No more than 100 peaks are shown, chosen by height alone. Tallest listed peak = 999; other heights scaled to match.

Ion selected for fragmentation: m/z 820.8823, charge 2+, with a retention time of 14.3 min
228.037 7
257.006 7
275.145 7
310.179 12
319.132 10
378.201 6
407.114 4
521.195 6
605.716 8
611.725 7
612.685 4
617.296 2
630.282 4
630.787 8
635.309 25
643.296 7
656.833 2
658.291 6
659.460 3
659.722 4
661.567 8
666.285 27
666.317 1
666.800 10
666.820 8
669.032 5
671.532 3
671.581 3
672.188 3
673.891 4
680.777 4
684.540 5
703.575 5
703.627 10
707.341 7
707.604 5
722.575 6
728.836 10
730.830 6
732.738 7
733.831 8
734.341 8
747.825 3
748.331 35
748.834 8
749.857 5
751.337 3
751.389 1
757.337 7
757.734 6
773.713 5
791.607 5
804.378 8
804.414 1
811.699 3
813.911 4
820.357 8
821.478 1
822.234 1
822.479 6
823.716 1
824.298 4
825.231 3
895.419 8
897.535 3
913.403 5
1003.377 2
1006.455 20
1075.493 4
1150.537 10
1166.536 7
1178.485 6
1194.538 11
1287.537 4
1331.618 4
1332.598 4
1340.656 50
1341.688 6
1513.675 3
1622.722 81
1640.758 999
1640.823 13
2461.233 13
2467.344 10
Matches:
1. NADGTIRYDSTHYK - 90%
Modifications: none
Chemical formula: C70H105N21O25
Precursor mass error: -5.5 ppm
Cleavages seen: 6 of 13
Neutral mass: 1639.750 Da
Order not shown by the fragments: N1-D3, G4-R7, Y8-D9, S10-T11
Peak labels:
ion	m/z
y2	310.179
y5-H2O	617.296
y5	635.309
b13++	747.825
y7	913.403
b9	1006.455
b10-H2O	1075.493
a11	1166.536
b11	1194.538
y11	1340.656
p	1640.758

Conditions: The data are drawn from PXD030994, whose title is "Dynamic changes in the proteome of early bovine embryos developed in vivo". The sample originates from Bos taurus. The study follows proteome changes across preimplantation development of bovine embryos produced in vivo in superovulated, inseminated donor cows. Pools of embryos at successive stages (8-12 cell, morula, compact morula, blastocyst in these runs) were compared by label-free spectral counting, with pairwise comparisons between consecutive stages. Conditions of this sample: strain: Holstein (donor dams); material: pooled embryos; setting: developed in vivo; time: 8-12 cell stage. Digest: trypsin. Data acquired on timsTOF Pro.